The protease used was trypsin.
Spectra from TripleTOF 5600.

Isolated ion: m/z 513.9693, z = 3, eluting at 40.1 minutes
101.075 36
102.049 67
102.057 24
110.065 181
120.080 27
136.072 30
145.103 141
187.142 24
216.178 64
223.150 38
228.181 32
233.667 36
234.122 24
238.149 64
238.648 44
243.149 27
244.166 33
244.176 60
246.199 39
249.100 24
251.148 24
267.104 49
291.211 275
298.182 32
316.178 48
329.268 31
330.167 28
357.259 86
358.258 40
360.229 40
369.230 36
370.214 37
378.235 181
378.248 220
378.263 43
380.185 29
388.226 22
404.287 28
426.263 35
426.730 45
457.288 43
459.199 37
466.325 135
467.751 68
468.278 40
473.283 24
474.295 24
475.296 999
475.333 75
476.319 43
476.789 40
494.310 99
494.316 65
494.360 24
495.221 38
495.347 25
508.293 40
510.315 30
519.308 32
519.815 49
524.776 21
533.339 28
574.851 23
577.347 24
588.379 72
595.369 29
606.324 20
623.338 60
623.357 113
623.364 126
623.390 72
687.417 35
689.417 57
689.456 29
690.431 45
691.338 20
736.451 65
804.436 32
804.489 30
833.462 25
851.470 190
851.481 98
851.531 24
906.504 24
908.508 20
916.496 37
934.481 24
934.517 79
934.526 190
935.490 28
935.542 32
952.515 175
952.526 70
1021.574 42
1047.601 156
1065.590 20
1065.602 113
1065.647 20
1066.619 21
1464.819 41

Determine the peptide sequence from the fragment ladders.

The precursor at m/z 513.9693 with charge 3+ has a neutral mass of 1538.886 Da.

y fragments, read from the C-terminus, starting with one water and one proton (19.018):
y1 291.211: +272.193 = K(+144.10)
y2 378.248: +87.037 = S
y3 475.296: +97.048 = P
y4 588.379: +113.083 = L/I
y5 689.417: +101.038 = T
From the last y ion up to MH+: 850.48 = an unresolved gap

From the N-terminus, the b series, with one proton (1.007) as its origin:
b1 244.176: +243.169 = V with the terminal +144.10
b2 357.259: +113.083 = L/I
b3 494.316: +137.057 = H
b4 623.364: +129.048 = E
b5 736.451: +113.087 = L/I
b6 851.470: +115.019 = D
b7 952.526: +101.056 = T
b8 1065.602: +113.076 = L/I
From the end of the b ladder to the whole peptide (MH+, less water): 456.28 = an unresolved gap

[iTRAQ4plex]-VLHELDTLPSK[iTRAQ4plex] is the matched peptide, and its calculated mass is 1538.891 Da. The ladders do not distinguish L from I.

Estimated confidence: firm, 99%
Identified fragments: 216.178 a1+; 238.149 y3++; 244.176 b1+; 251.148 internal LH; 291.211 y1+; 329.268 a2+; 330.167 internal LDT; 357.259 b2+; 360.229 y2-H2O+; 378.248 y2+; 457.288 y3-H2O+; 466.325 a3+; 467.751 b7-H2O++; 475.296 y3+; 494.316 b3+; 508.293 prec-NH3+++; 588.379 y4+; 623.364 b4+; 689.417 y5+; 736.451 b5+; 833.462 b6-H2O+; 851.470 b6+; 934.517 b7-H2O+; 952.526 b7+; 1047.601 b8-H2O+; 1065.602 b8+